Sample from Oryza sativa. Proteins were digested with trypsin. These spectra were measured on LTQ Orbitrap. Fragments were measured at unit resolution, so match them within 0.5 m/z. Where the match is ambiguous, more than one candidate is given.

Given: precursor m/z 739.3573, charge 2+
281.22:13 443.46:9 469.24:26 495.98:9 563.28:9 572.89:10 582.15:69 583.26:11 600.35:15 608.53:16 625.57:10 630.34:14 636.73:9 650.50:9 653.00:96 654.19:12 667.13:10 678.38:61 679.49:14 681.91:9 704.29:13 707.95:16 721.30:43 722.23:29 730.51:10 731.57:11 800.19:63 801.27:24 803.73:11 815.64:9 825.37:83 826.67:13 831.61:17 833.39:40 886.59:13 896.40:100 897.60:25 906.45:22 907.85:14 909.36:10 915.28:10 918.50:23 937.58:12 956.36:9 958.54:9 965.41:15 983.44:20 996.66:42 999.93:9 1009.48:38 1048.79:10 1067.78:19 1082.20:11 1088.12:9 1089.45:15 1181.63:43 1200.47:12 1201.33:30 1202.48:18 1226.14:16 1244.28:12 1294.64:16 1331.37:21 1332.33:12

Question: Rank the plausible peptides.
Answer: (pyro)-QEDLLAFDESLSK (confidence 0.99)

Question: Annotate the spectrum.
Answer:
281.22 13 none
443.46 9 none
469.24 26 b(4)
495.98 9 none
563.28 9 y(5)
572.89 10 none
582.15 69 b(5)
583.26 11 b(5) 13C
600.35 15 none
608.53 16 none
625.57 10 none
630.34 14 none
636.73 9 none
650.50 9 none
653.00 96 none
654.19 12 none
667.13 10 none
678.38 61 y(6)
679.49 14 y(6) 13C
681.91 9 none
704.29 13 none
707.95 16 none
721.30 43 none
722.23 29 none
730.51 10 precursor-H2O++
731.57 11 none
800.19 63 b(7)
801.27 24 b(7) 13C
803.73 11 none
815.64 9 none
825.37 83 y(7)
826.67 13 none
831.61 17 none
833.39 40 none
886.59 13 none
896.40 100 y(8)
897.60 25 none
906.45 22 none
907.85 14 none
909.36 10 none
915.28 10 b(8)
918.50 23 none
937.58 12 none
956.36 9 none
958.54 9 none
965.41 15 none
983.44 20 none
996.66 42 none
999.93 9 none
1009.48 38 y(9)
1048.79 10 none
1067.78 19 none
1082.20 11 none
1088.12 9 none
1089.45 15 none
1181.63 43 none
1200.47 12 none
1201.33 30 none
1202.48 18 none
1226.14 16 none
1244.28 12 none
1294.64 16 none
1331.37 21 b(12)
1332.33 12 b(12) 13C